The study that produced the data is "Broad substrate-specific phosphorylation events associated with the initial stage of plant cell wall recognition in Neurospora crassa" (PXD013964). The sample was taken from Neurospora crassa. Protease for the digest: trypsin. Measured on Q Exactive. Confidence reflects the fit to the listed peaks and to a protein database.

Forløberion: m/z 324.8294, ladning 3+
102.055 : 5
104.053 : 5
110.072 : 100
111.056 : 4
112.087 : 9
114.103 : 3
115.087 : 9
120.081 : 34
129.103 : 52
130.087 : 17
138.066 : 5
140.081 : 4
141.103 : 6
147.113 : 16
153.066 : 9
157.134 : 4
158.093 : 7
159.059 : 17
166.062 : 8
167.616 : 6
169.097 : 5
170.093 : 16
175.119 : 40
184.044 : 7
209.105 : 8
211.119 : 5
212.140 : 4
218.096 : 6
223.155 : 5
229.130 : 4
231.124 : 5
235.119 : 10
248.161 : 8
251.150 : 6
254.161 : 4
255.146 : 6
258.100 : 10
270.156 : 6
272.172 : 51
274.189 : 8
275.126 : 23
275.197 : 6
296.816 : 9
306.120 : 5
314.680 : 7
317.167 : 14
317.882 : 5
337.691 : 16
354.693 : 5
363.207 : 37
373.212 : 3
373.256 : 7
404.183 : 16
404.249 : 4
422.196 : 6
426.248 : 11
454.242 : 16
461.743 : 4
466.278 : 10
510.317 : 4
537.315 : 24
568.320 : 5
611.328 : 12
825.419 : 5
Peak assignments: 147.113 -> y1; 248.161 -> y2; 404.249 -> y4; 275.126 -> b2; 138.066 -> b2++; 422.196 -> b3; 129.103 -> y1-H2O; 130.087 -> y1-NH3; 404.183 -> b3-H2O; 104.053 -> immonium M; 110.072 -> immonium H; 120.081 -> immonium F
Shortlist:
#1 HHFM(ox)GVTK [0.99]
Modifications: oxidation on M4; Precursor error: +1.7 ppm; Explained intensity: 37%; Backbone bonds with an ion: 5 of 7; Taxon: Neurospora crassa; Precursor neutral mass: 971.466 Da